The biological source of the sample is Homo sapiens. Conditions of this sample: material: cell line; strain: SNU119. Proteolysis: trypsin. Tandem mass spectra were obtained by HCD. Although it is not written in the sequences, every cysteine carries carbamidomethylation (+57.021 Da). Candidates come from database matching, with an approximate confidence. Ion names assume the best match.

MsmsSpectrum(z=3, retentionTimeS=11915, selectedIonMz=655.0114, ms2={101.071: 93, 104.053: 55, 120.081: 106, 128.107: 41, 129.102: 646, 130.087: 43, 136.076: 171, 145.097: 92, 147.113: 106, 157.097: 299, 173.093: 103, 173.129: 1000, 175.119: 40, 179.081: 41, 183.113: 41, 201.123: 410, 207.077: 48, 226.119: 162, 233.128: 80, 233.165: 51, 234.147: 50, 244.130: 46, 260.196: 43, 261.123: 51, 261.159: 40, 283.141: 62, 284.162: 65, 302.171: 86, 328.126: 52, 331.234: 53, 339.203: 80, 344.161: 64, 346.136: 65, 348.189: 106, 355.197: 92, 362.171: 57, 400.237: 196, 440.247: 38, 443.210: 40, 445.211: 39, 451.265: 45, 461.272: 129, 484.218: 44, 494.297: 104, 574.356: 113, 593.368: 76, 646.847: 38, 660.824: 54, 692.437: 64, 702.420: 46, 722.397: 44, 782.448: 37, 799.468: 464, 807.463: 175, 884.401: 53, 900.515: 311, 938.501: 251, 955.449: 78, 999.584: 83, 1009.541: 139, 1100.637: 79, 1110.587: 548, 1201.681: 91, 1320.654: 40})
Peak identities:
- 173.129: int(TV-CO)
- 129.102: a1
- 799.468: y7
- 201.123: int(TV)
- 900.515: y8
- 157.097: b1
- 400.237: y7 2+
- 136.076: imm. Y
- 226.119: b2-H2O
- 461.272: y4
- 574.356: y5
- 348.189: y3
- 147.113: y1
- 101.071: imm. Q
- 1201.681: y11
- 302.171: int(TTV)
- 999.584: y9
- 233.128: int(PY-CO)
- 339.203: int(PQI)
- 1100.637: y10
- 346.136: int(SGSN)
- 284.162: int(TTV-H2O)
- 344.161: int(PYT-H2O)
- 283.141: b3-H2O
- 362.171: int(PYT)
- 261.123: int(PY)
- 234.147: y2
- 702.420: y6
- 244.130: b2
- 722.397: y13-H2O 2+
- 484.218: b5-H2O
- 130.087: y1-NH3
- 183.113: int(TV-H2O)
- 440.247: int(TPQI)
- 782.448: y7-NH3
Top candidate: [+43.0058]-LSGSNPYTTVTPQIINSK (confident, 99%)
Formula: C85H139N23O30
Mass error: +3.3 ppm
Intensity explained: 68%
Bonds covered: 13 of 17
Protein: Alpha-actinin-4 (ACTN4, O43707)
Protein positions: 605-622
Observed mass: 1962.012 Da